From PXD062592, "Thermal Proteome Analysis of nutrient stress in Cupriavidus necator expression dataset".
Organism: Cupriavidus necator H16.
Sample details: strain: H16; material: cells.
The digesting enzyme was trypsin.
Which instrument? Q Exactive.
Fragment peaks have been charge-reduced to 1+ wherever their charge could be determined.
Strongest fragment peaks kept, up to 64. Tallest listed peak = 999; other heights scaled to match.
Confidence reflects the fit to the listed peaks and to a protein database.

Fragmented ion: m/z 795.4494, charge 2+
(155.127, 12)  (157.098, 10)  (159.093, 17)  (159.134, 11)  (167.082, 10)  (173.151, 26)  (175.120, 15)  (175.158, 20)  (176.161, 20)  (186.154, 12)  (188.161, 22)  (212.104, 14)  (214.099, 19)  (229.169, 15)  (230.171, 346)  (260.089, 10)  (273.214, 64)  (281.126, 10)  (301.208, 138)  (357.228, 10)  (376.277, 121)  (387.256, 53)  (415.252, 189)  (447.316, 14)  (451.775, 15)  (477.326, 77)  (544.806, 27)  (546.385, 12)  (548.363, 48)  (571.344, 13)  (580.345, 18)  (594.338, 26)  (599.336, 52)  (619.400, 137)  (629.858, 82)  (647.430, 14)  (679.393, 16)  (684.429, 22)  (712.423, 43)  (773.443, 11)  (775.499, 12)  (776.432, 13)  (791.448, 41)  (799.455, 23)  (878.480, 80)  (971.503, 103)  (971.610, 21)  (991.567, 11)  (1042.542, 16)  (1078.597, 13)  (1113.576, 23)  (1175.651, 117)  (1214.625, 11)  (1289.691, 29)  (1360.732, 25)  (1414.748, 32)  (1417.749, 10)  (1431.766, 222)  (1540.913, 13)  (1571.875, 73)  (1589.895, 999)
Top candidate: [TMT6plex]-ANPSLSGDAATK[TMT6plex]
Match probability: 99%
Alternative assignments: none
Mods: a TMT 6/10/11-plex tag on the N-terminus and a TMT 6/10/11-plex tag on K12 | Elemental formula: C62[13C]8H118N16[15N]2O23 | Theoretical neutral mass: 1588.8826 Da | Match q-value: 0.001 | Protein: DUF3300 domain-containing protein (H16_B2076, Q0JZG6) | Position in protein: 71-82 | Stretches of unproven order: G7-D8
Labelled peaks:
  376.277 y1
  477.326 y2
  548.363 y3
  619.400 y4
  791.448 y6
  878.480 y7
  991.567 y8
  1078.597 y9
  1175.651 y10
  1289.691 y11
  301.208 b1
  415.252 b2
  599.336 b4
  712.423 b5
  799.455 b6
  971.503 b8
  1042.542 b9
  1113.576 b10
  1214.625 b11
  773.443 y6-H2O
  273.214 a1
  387.256 a2
  571.344 a4
  684.429 a5
  1589.895 p
  260.089 internal-SGD
  230.171 tag ion